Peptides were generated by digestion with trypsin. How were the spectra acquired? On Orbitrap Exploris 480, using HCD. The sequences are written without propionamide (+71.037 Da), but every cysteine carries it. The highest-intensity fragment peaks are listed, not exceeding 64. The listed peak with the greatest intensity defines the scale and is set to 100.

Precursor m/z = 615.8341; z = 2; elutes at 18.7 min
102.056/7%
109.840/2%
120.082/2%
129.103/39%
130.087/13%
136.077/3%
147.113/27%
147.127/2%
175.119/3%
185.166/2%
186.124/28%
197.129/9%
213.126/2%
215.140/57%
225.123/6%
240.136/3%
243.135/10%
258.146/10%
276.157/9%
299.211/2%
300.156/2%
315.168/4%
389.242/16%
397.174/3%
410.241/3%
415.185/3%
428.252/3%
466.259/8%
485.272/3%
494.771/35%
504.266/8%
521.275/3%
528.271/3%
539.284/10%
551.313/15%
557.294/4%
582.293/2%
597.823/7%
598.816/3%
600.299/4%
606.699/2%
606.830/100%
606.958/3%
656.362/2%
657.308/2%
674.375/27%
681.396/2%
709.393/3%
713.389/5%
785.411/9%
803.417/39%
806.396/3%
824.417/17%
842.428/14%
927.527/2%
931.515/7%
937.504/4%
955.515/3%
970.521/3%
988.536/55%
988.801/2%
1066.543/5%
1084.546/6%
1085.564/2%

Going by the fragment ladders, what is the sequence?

From precursor m/z 615.8341 and charge 2+, the neutral mass comes to 1229.654 Da.

Reading from the C-terminal end, the y series starts at water plus a proton (19.018):
y1 147.113: +128.095 = K
y2 276.157: +129.044 = E
y3 389.242: +113.085 = L/I
y4 504.266: +115.024 = D
y6 674.375: +170.109 = a mass that would fit A + V, or G + L/I
y7 803.417: +129.042 = E
y8 931.515: +128.098 = K
y9 988.536: +57.021 = G
Interval from the last y ion to the full peptide (MH+): 242.12 = a mass that would fit E + L/I, or K + N

b ions, from the N-terminus, starting at a proton (1.007):
b2 243.135: +242.128 = a mass that would fit E + L/I, or K + N
b3 300.156: +57.021 = G
b4 428.252: +128.096 = K
b5 557.294: +129.042 = E
b(n) 842.428: +285.134 = a mass that would fit E + R, or V + W
b(n) 955.515: +113.087 = L/I
b(n) 1084.546: +129.031 = E
Mass difference, last b ion to MH+ minus H2O: 128.10 = K

The steps fix [242.128 Da]GKE[170.109 Da]DLEK, where a mass stands for residues that they leave open. Leu and Ile weigh the same, so both are written L.

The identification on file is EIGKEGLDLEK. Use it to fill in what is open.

242.128 Da is EI, whose residues add up to 242.127.
170.109 Da is GL, whose residues add up to 170.106.
The whole peptide comes to 1229.650 Da, against 1229.654 measured.

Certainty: 99%
Labelled peaks:
a1+	102.056
y1-H2O+	129.103
y1-NH3+	130.087
y1+	147.113
internal-GK	186.124
a2+	215.140
b2-H2O+	225.123
b2+	243.135
y2-H2O+	258.146
y2+	276.157
internal-IGK	299.211
b3+	300.156
internal-GKE	315.168
y3+	389.242
b4-H2O+	410.241
internal-EGLD	415.185
b4+	428.252
y8++	466.259
y9++	494.771
y4+	504.266
b5-H2O+	539.284
y10++	551.313
b5+	557.294
precursor-H2O++	606.830
y6-H2O+	656.362
y6+	674.375
b7-H2O+	709.393
y7-H2O+	785.411
y7+	803.417
b8-H2O+	824.417
b8+	842.428
y8+	931.515
b9-H2O+	937.504
b9+	955.515
y9-H2O+	970.521
y9+	988.536
b10-H2O+	1066.543
b10+	1084.546